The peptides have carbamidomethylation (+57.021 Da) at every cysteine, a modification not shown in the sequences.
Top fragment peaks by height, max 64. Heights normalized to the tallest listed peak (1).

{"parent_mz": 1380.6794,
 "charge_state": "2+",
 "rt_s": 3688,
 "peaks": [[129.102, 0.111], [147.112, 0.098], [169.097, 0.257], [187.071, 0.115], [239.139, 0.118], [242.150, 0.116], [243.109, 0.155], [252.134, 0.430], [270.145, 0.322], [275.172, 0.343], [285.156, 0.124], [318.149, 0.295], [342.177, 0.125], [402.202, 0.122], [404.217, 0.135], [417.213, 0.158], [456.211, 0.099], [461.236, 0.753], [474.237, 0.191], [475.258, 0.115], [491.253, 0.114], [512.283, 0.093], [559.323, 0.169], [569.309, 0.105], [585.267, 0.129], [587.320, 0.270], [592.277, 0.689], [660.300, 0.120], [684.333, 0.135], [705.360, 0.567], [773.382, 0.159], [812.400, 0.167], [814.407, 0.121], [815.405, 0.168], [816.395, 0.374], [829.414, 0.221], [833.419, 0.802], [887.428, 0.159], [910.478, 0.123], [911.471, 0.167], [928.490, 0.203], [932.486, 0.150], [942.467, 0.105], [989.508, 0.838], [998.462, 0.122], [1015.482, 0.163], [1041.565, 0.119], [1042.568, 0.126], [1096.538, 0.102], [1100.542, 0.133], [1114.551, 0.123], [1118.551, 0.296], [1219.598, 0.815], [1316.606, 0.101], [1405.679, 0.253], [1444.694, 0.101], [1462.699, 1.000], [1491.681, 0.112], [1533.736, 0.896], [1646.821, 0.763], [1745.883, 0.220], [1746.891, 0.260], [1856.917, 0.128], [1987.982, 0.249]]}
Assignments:
y1 +K	147.112
y3 +GA	275.172
y4 +E	404.217
y5 +G	461.236
y6 +M	592.277
y7 +L	705.360
y8 +Q	833.419
y9 +V	932.486
y10 +G	989.508
y11 +E	1118.551
y12 +T	1219.598
y13 +W	1405.679
y14 +G	1462.699
y15 +A	1533.736
y16 +I	1646.821
y17 +V	1745.883
y19 +NQ	1987.982
b2 +GE	187.071
b5 +PAT	456.211
b7 +FG	660.300
b8 +L	773.382
b9 +N	887.428
b10 +Q	1015.482
b11 +V	1114.551
y1-H2O	129.102
y8-H2O	815.405
y8-NH3	816.395
y11-H2O	1100.542
y14-H2O	1444.694
y18-NH3	1856.917
b6-H2O	585.267
b10-NH3	998.462
b11-H2O	1096.538
internal-PA	169.097
internal-QL	242.150
internal-NQ	243.109
internal-PAT-H2O	252.134
internal-PAT	270.145
internal-GLN	285.156
internal-NQV	342.177
internal-PATF	417.213
internal-PATFG	474.237
internal-PATFGL	587.320
y17 isotope	1746.891
Ranking:
* GEPATFGLNQVIAGWTEGVQLMGEGAK (confidence 0.90)
Chemical formula: C122H190N32O39S
Precursor mass error: -5.3 ppm
Matched intensity: 83%
Neutral mass: 2759.344 Da
Residues whose order the peaks leave open: G1-E2, P3-T5, F6-G7, G25-A26

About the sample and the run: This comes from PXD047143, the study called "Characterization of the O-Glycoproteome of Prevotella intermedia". Material from Prevotella intermedia ATCC 25611 = DSM 20706 was analysed. The sample: strain: ATCC 25611. The peptides come from proteins digested with trypsin. Instrument used: Orbitrap Fusion Lumos.